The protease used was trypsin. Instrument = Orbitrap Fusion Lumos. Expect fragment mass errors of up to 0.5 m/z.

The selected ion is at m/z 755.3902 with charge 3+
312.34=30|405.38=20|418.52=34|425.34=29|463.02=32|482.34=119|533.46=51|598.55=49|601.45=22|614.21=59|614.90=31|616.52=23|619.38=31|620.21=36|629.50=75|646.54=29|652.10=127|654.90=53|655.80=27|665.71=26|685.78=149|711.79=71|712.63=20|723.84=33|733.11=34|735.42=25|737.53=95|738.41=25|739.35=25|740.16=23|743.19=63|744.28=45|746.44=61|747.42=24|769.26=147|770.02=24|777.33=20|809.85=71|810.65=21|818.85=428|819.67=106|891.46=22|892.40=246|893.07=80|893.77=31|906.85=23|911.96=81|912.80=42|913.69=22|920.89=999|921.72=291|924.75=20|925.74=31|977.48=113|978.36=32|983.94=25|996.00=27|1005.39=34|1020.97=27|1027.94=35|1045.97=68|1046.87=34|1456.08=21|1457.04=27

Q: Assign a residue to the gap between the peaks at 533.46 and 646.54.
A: The spacing of 113.08 matches leucine or isoleucine (L/I), whose residue mass is 113.08.

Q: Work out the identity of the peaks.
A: b3 (312.34), y6^2+ (405.38), y3 (418.52), b4 (425.34), y7^2+ (463.02), b5 (482.34), y4 (533.46), y9^2+ (598.55), y5 (646.54), y16^3+ (652.10), y10^2+ (654.90), y17^3+ (685.78), y12^2+ (769.26), y13^2+ (818.85), y14^2+ (892.40), y15-18^2+ or y15-17^2+ (911.96), y15^2+ (920.89), y7 (924.75), y16^2+ (977.48), y17^2+ (1027.94), b13 (1456.08)

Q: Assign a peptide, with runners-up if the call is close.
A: (-17.03)-QVTLGFVDLLRDDYIDKDR
Probability correct: 99%

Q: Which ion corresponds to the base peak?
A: The m/z 920.89 peak is y15^2+, meaning the last 15 residues (GFVDLLRDDYIDKDR), charge 2+.